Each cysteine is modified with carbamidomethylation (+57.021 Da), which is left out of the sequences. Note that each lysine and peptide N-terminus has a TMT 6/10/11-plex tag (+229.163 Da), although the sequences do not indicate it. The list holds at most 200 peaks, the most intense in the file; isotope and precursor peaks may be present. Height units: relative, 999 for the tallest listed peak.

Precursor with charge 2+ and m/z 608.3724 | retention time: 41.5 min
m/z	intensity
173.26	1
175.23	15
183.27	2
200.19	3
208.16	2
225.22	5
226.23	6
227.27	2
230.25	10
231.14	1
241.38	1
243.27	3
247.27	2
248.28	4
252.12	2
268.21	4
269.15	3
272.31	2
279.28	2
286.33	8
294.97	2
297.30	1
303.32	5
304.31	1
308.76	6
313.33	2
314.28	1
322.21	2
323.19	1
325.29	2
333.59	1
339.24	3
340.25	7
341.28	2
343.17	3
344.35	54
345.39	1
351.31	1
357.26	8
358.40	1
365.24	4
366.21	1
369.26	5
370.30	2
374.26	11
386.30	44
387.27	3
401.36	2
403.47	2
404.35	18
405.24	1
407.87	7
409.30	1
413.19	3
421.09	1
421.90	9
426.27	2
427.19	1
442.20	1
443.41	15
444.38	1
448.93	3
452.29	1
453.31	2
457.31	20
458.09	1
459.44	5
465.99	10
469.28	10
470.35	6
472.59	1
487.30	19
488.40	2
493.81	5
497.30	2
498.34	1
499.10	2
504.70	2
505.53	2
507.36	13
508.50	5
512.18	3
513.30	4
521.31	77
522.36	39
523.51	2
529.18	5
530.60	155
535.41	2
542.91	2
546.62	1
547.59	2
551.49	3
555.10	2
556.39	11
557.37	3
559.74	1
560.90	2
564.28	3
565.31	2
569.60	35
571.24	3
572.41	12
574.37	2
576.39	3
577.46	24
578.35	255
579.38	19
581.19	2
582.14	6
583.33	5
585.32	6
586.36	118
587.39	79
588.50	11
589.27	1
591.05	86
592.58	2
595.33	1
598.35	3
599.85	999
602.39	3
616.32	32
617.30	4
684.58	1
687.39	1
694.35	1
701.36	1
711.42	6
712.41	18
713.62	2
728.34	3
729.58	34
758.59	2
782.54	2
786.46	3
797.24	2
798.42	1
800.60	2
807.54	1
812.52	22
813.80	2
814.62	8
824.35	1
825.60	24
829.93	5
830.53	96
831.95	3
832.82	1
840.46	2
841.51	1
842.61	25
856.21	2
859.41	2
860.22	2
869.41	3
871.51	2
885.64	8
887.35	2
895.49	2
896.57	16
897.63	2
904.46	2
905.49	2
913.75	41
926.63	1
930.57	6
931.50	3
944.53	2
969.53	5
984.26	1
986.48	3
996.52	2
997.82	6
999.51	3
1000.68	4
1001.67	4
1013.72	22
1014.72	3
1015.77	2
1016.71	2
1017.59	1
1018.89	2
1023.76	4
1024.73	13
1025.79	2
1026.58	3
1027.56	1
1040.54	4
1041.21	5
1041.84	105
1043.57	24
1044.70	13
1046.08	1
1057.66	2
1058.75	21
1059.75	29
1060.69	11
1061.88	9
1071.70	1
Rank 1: RTEILAQR
Confidence: 0.99
Also possible: none close
PTMs: only the fixed ones | Formula: C49[13C]4H95N16[15N]O15 | Monoisotopic mass: 1214.7298 Da | Precursor mass error: +0.4 ppm | Cleavages seen: 5 of 7 | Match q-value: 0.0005 | Source protein: Eukaryotic translation initiation factor (PAPYR_2185, A0ABQ8UW51) | Residues: 134-141 | Protein's organism: Paratrimastix pyriformis | Stretches of unproven order: T2-E3
Interpreted peaks:
386.30,b1
387.27,b1 isotope
599.85,precursor-H2O^2
616.32,b3
617.30,b3 isotope
812.52,y7-H2O
825.60,b5-NH3
830.53,y7
842.61,b5
913.75,b6
1013.72,a7
1041.84,b7

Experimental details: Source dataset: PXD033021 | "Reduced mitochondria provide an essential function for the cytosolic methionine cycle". The sample was obtained from Paratrimastix pyriformis. The sample: material: cells; tmt channels: differential centrifugation subcellular fractions (LOPIT). The enzyme used for digestion was trypsin. The instrument in this experiment was Orbitrap Fusion; ions were fragmented by CID. Fragment tolerance: 0.5 m/z.